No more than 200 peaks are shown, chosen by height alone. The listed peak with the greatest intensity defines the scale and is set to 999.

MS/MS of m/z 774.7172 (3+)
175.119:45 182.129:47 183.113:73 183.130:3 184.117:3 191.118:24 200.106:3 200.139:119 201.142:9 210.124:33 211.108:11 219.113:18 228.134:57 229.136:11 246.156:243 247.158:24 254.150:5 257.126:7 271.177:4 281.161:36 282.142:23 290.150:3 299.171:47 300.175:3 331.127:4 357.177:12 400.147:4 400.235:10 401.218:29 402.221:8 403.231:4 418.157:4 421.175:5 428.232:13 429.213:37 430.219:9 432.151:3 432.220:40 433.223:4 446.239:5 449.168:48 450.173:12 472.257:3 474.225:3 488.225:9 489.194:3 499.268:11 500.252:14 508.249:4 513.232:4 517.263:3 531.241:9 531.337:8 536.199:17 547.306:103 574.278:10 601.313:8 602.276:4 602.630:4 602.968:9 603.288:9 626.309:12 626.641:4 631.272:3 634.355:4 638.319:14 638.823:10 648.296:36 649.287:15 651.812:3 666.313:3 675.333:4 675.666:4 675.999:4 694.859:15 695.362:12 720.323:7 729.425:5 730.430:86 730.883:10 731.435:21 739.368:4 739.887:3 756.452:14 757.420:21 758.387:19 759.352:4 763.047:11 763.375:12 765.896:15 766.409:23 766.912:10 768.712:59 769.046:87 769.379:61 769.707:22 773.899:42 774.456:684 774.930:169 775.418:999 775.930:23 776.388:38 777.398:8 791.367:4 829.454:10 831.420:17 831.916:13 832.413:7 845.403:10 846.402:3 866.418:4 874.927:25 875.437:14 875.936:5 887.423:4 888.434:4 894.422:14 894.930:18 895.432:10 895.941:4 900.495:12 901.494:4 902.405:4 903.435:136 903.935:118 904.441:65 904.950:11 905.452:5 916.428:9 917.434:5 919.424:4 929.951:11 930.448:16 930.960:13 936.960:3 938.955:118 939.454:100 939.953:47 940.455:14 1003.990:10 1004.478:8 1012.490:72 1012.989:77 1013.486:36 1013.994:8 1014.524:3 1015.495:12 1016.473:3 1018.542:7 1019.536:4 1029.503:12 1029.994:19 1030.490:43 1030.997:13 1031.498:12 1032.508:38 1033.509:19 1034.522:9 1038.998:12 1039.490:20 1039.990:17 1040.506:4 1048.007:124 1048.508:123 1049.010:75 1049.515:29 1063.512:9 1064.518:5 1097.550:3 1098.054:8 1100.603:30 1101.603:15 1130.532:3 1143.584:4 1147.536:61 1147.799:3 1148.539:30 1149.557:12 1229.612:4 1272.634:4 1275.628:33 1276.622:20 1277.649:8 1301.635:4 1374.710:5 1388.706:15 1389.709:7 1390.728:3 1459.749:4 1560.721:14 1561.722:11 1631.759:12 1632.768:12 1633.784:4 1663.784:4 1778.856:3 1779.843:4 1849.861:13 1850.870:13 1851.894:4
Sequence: QVAFAGSDSALKDQQKTDADAR, 99%
Error: +2.2 ppm
Matched intensity: 48%
Protein match: Phosphate-binding protein (pstS, Q0RBM6)
Species: Frankia alni
Neutral mass: 2321.130 Da
Residues the ladder does not order: S7-S9, T17-D18, A19-D20
Labelled peaks: 246.156: y2 | 903.435: y17²⁺ | 1048.007: y20²⁺ | 1048.508: y20²⁺ iso1 | 200.139: a2 | 938.955: y18²⁺ | 903.935: y17²⁺ iso1 | 939.454: y18²⁺ iso1 | 769.046: precursor-H2O³⁺ iso1 | 1012.989: y19²⁺ iso1 | 1049.010: y20²⁺ iso2 | 1012.490: y19²⁺ | 904.441: y17²⁺ iso2 | 769.379: precursor-H2O³⁺ iso2 | 1147.536: y10 | 768.712: precursor-H2O³⁺ | 228.134: b2 | 299.171: b3 | 939.953: y18²⁺ iso2 | 175.119: y1 | 1030.490: b11-NH3 | 432.220: y4 | 1032.508: y9 | 776.388: y7 | 429.213: b4-NH3 | 281.161: b3-H2O | 648.296: y6 | 1013.486: y19²⁺ iso2 | 210.124: b2-H2O | 1275.628: y11 | 1148.539: y10 iso1 | 1049.515: y20²⁺ iso3 | 874.927: y16²⁺ | 191.118: int. AF-CO | 247.158: y2 iso1 | 282.142: b3-NH3 | 769.707: precursor-H2O³⁺ iso3 | 1276.622: y11 iso1 | 1039.490: y20-NH3²⁺ | 1029.994: b20-H2O²⁺ | 758.387: y7-H2O | 1033.509: y9 iso1 | 219.113: int. AF | 894.930: y17-H2O²⁺ iso1 | 1039.990: y20-NH3²⁺ iso1 | 930.448: y18-NH3²⁺ | 694.859: y12²⁺ | 1388.706: y12 | 500.252: b5-NH3 | 940.455: y18²⁺ iso3 | 638.319: y11²⁺ | 894.422: y17-H2O²⁺ | 428.232: b4-H2O | 1031.498: b11-NH3 iso1 | 1038.998: b20²⁺ | 1029.503: b11-H2O | 695.362: y12²⁺ iso1 | 211.108: b2-NH3 | 904.950: y17²⁺ iso3 | 929.951: y18-H2O²⁺ | 229.136: b2 iso1 | 499.268: b5-H2O | 638.823: y11²⁺ iso1 | 895.432: y17-H2O²⁺ iso2 | 201.142: a2 iso1 | 430.219: b4-NH3 iso1 | 1013.994: y19²⁺ iso3 | 1098.054: y21²⁺ iso1 | 777.398: y7 iso1 | 1389.709: y12 iso1 | 257.126: int. QQ | 446.239: b4 | 433.223: y4 iso1 | 888.434: y8-NH3 iso1 | 866.418: y16-NH3²⁺ | 271.177: a3 | 1272.634: b13-H2O | 331.127: int. AGSD | 887.423: y8-NH3 | 895.941: y17-H2O²⁺ iso3 | 1459.749: y13 | 508.249: y9-NH3²⁺ | 300.175: b3 iso1 | 290.150: int. AFA | 1097.550: y21²⁺ | 631.272: y6-NH3 | 936.960: b18-H2O²⁺

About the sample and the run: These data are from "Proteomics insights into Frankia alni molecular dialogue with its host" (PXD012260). Sample origin: Frankia alni ACN14a. Sample details: strain: ACN14a. Proteolysis was carried out with trypsin. Acquisition instrument: Q Exactive.